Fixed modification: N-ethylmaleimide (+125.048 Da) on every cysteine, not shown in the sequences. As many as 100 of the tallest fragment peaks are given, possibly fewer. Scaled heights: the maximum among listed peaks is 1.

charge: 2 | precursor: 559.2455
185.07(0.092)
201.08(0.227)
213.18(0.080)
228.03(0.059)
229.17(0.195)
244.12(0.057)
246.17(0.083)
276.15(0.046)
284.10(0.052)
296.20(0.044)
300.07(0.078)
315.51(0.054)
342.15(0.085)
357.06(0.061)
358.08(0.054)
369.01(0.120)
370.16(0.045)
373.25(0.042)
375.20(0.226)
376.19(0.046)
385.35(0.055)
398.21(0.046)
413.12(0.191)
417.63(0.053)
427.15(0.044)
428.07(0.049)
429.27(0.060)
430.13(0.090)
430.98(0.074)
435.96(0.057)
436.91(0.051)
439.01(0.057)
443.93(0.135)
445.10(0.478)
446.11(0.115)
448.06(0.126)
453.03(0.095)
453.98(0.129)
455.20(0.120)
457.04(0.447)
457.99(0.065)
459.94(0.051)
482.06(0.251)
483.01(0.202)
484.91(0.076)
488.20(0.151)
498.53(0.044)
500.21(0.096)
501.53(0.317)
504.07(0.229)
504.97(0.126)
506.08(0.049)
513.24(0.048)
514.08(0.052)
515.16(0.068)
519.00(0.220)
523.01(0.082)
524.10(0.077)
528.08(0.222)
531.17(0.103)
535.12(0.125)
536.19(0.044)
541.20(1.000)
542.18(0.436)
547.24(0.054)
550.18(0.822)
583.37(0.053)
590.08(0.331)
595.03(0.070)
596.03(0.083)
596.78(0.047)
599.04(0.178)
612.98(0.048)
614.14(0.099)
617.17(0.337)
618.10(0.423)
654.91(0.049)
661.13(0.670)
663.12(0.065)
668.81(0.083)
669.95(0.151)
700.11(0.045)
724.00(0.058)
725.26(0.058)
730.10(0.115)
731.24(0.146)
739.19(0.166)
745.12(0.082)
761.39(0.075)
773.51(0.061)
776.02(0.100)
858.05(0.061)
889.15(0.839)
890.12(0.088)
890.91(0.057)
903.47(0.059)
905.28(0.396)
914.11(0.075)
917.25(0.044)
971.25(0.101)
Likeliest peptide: DLCAAADEGK
Confidence in the match: very strong, 99%
Modified residues: only the fixed ones; Chemical formula: C45H72N12O19S; Calculated mass: 1116.4757 Da; Error: +0.6 ppm; Bonds covered: 8 of 9; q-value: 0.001; Observed mass: 1116.476 Da; Order not fixed by the main ion series: D7-E8
Annotated peaks:
- y4, 448.06
- y5, 519.00
- y6, 590.08
- y7, 661.13
- y8, 889.15
- y8(2+), 445.10
- y9(2+), 501.53
- b3, 457.04
- b4, 528.08
- b5, 599.04
- b8, 914.11
- b9, 971.25
- b3-H2O, 439.01
- parent-H2O(2+), 550.18
- b3 iso1, 457.99
- y8 iso1, 890.12

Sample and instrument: enzyme=trypsin. MS2 spectra: CID, acquired on Orbitrap Fusion Lumos. MS2 resolution: low (0.5 m/z tolerance).